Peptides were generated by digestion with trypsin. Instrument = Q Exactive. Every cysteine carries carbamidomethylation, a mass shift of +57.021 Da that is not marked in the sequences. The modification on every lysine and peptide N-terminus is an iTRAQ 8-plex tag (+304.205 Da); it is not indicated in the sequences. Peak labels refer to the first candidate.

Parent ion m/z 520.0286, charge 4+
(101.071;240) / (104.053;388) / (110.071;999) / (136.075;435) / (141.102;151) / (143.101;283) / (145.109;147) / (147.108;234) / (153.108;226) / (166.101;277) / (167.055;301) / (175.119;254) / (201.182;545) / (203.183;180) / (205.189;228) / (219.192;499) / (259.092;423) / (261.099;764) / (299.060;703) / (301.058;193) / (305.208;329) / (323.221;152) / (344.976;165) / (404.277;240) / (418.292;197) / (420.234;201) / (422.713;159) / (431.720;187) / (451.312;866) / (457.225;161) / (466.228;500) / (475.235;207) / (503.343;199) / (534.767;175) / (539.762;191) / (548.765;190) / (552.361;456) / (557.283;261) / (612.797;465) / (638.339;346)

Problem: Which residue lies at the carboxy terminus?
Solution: Lysine, K.

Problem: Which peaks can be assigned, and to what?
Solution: 451.312 is y(1)+ +K; 552.361 is y(2)+ +T; 420.234 is b(1)+ +D; 638.339 is b(3)+ +FA; 431.720 is b(5)++ +HS; 475.235 is b(6)++ +S; 548.765 is b(7)++ +F; 612.797 is b(8)++ +Q; 422.713 is b(5)-H2O++; 466.228 is b(6)-H2O++; 539.762 is b(7)-H2O++; 101.071 is imm(Q); 104.053 is imm(M); 110.071 is imm(H); 305.208 is whole tag

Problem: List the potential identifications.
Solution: DFAHSSFQMGLTK (99%)

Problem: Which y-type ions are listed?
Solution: y1 and y2.

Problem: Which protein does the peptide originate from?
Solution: Isocitrate dehydrogenase 1 (idh1, A0A140ZY62), residues 179 to 191.

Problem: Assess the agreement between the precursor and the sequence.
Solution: The deviation from the calculated m/z of 520.0304 is -3.4 ppm.